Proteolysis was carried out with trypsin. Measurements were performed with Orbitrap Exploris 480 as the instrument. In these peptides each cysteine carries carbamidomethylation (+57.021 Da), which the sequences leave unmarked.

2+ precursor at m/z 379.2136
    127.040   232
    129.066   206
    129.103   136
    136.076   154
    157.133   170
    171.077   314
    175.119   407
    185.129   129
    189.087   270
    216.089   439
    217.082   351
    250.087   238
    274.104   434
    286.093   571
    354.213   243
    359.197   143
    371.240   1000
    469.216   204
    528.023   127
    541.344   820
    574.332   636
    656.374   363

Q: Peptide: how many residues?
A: Residue count: 7.

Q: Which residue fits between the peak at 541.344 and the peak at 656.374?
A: A difference of 115.030 is observed; it matches aspartate (D), residue mass 115.027.

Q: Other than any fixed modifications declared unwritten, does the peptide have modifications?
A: None.

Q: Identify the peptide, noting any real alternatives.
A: TDGIPVR [0.99]

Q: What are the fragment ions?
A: {"y1": 175.119, "a2": 189.087, "b2": 217.082, "b3": 274.104, "y3-NH3": 354.213, "y3": 371.240, "y5": 541.344, "y6": 656.374}

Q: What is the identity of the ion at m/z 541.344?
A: What appears at m/z 541.344 is y5, namely the last 5 residues (GIPVR), charge 1+.

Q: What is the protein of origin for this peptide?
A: Thioredoxin reductase aclD (aclD, Q2UPB5, Aspergillus oryzae), residues 215 to 221.